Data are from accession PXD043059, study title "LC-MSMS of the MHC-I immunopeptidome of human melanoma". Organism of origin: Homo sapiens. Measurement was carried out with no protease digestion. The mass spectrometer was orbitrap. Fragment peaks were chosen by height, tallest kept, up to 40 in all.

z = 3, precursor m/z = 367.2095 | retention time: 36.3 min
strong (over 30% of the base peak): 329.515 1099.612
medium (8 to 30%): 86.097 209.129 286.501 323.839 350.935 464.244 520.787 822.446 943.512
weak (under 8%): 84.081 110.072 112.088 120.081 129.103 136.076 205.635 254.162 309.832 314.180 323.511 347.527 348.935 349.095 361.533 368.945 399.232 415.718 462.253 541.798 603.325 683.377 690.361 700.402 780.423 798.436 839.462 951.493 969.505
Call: RPRSWREL, near certain
Chemical formula: C48H78N18O12
Precursor mass error: +1.8 ppm
Share of listed intensity explained: 39%
Precursor neutral mass: 1098.607 Da
Residues the ladder does not order: E7-L8
Assigned peaks: {"imm L/I": 86.097, "imm R-NH3": 112.088, "b3²⁺": 205.635, "y3²⁺": 209.129, "b2": 254.162, "p-NH3³⁺": 361.533, "y3-H2O": 399.232, "y4": 603.325, "b5": 683.377, "y5": 690.361, "b6-NH3": 822.446, "b6": 839.462, "y7": 943.512, "b7-NH3": 951.493, "p": 1099.612}